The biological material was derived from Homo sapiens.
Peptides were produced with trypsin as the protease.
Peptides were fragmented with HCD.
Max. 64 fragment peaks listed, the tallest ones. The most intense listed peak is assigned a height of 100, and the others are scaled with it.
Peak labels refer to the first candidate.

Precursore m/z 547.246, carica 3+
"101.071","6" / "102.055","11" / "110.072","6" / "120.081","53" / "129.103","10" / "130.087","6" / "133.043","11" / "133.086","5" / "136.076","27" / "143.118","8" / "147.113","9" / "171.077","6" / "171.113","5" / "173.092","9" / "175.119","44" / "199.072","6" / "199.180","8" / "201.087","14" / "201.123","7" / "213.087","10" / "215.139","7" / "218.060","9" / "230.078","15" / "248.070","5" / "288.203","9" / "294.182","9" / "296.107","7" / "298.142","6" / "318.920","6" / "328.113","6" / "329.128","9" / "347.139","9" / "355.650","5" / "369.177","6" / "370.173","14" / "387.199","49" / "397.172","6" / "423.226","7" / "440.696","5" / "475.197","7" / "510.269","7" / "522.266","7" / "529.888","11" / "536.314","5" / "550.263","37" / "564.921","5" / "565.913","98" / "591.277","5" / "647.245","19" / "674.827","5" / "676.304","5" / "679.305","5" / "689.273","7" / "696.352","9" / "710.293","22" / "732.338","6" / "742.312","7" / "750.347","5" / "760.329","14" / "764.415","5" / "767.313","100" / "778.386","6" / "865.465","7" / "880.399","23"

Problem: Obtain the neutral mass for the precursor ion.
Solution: From (m/z − 1.00728) × 3 we get 1638.716 Da.

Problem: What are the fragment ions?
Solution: 101.071 imm(Q), 133.043 a1, 136.076 imm(Y), 143.118 internal GL-CO, 171.113 internal GL, 175.119 y1, 213.087 internal PD, 218.060 internal GC(+57.02), 248.070 b2, 329.128 b3-H2O, 347.139 b3, 355.650 y5(2+), 370.173 y3-NH3, 387.199 y3, 475.197 b4, 550.263 y4, 647.245 b6, 710.293 y5, 732.338 a7, 742.312 b7-H2O, 760.329 b7, 767.313 y6, 880.399 y7

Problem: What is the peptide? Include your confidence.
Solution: C(+57.02)SVQN(+0.98)GLLGC(+57.02)YPDR - confident, 98%

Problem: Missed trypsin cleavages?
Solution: No.

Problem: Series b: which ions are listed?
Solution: b2, b3, b4, b6 and b7.